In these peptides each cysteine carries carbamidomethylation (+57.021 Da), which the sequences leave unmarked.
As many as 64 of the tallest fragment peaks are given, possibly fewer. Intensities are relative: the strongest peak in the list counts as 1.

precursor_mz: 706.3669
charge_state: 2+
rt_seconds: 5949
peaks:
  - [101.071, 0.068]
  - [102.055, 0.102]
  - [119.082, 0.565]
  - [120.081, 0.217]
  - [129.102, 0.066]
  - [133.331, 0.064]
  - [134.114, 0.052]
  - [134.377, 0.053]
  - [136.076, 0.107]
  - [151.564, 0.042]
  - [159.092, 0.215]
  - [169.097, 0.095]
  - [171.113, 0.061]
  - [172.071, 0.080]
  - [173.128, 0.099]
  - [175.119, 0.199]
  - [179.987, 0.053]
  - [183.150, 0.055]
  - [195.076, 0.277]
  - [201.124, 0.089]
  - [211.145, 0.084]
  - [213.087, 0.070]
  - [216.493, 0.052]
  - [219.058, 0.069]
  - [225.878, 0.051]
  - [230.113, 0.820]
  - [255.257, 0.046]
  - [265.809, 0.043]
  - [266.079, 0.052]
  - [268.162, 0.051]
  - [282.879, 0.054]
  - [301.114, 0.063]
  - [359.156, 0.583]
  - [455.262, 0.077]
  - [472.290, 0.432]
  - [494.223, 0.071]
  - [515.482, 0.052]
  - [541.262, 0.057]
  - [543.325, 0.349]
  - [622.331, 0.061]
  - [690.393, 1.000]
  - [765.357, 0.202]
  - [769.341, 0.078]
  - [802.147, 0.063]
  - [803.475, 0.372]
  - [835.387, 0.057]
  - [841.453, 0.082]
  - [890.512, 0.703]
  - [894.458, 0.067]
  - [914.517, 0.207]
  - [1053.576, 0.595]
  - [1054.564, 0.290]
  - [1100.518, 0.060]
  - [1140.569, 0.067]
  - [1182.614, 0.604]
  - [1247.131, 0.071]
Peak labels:
ion	m/z
y1	175.119
y4	472.290
y5	543.325
y6	690.393
y7	803.475
y8	890.512
y9	1053.576
y10	1182.614
b2	230.113
b3	359.156
y4-NH3	455.262
b2-NH3	213.087
int. AP	169.097
int. SI-CO	173.128
int. PL-CO	183.150
int. SI	201.124
int. PL	211.145
imm Q	101.071
imm E	102.055
imm F	120.081
imm Y	136.076
Top candidate: TQEYSIFAPLSR
P(correct): 99%
Modified residues: none; Elemental formula: C64H98N16O20; Monoisotopic mass: 1410.7143 Da; Bonds covered: 8 of 11; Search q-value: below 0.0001; Neutral mass: 1410.719 Da

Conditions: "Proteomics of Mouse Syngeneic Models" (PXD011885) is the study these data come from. Source species: Mus musculus. Protease: trypsin. Recorded with HCD fragmentation (instrument: Q Exactive).